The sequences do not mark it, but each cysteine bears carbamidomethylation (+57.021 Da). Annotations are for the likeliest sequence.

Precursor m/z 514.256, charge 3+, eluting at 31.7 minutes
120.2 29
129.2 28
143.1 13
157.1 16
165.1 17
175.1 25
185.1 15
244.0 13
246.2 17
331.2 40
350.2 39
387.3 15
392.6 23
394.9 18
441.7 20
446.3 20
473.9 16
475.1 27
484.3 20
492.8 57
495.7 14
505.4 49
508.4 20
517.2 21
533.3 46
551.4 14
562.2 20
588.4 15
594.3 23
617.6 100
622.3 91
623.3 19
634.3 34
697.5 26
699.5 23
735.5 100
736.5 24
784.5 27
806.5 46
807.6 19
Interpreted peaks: 175.1: y1+; 331.2: y3+; 446.3: y4+; 533.3: y5+; 634.3: y6+; 551.4: b4+; 622.3: b5+; 157.1: y1-H2O+; 129.2: a1+; 594.3: a5+; 394.9: b7-H2O++ or y8-H2O++; 495.7: y10++ or b9-H2O++; 735.5: y7+ or b6+; 806.5: y8+ or b7+; 508.4: parent-H2O+++; 120.2: imm F; 623.3: b5+ isotope
Peptide call: RFCSALATTSDGVR
P(correct): 99%
Calculated monoisotopic mass: 1539.7464 Da
Share of listed intensity explained: 49%
Backbone bonds with an ion: 7 of 13
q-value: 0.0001

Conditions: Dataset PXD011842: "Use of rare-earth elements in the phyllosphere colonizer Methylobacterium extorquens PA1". The sample was prepared from Methylorubrum extorquens PA1. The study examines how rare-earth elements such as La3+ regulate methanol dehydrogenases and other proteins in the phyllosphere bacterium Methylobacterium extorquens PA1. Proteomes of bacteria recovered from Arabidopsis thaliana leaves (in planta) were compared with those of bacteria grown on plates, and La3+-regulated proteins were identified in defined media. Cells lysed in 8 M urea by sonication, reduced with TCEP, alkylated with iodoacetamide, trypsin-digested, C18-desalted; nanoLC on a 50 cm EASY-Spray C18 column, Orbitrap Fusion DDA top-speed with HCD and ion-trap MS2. Sample conditions: strain: PA1; material: bacterial cells; setting: in planta (Arabidopsis thaliana phyllosphere). Protein cleavage by trypsin. Run on Orbitrap Fusion, fragmented with HCD. Low-resolution MS/MS; allow 0.5 m/z on fragment masses.